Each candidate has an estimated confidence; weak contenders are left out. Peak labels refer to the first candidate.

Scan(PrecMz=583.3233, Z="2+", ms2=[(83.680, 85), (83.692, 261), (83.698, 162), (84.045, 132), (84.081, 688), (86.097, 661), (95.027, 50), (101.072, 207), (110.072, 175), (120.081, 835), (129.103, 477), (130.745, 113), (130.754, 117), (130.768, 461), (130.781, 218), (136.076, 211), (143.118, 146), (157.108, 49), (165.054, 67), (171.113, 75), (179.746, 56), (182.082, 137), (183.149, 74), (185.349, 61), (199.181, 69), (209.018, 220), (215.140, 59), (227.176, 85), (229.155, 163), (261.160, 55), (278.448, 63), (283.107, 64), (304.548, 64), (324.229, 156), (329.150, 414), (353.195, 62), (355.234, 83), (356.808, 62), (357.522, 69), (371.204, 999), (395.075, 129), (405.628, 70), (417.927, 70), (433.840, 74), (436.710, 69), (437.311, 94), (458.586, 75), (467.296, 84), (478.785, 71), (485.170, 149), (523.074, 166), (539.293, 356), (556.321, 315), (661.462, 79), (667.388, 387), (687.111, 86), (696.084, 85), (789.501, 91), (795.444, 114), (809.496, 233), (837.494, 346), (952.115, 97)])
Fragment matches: 182.082 is y1, 329.150 is y2, 795.444 is y7, 371.204 is b3, 539.293 is b5, 667.388 is b6, 837.494 is b8, 353.195 is b3-H2O, 809.496 is a8, 467.296 is int(PAKGL), 84.081 is imm. K-NH3, 86.097 is imm. L/I, 120.081 is imm. F, 136.076 is imm. Y
Best match: RVDPAKGLFY
Confidence in the match: confident, 99%
Mods: none
Molecular formula: C55H84N14O14
Precursor error: +2.5 ppm
Matched intensity: 48%
Cleavages seen: 5 of 9
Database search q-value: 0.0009
Protein: U5 small nuclear ribonucleoprotein 200 kDa helicase (SNRNP200, O75643)
Residues: 666-675
Organism: Homo sapiens
Neutral mass: 1164.632 Da
Order taken from the database: R1-D3, P4-A5, G7-L8

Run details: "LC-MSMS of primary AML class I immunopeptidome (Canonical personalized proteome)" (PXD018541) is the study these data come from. The biological material was derived from Homo sapiens. Digestion enzyme: none used. Data were collected on Q Exactive HF.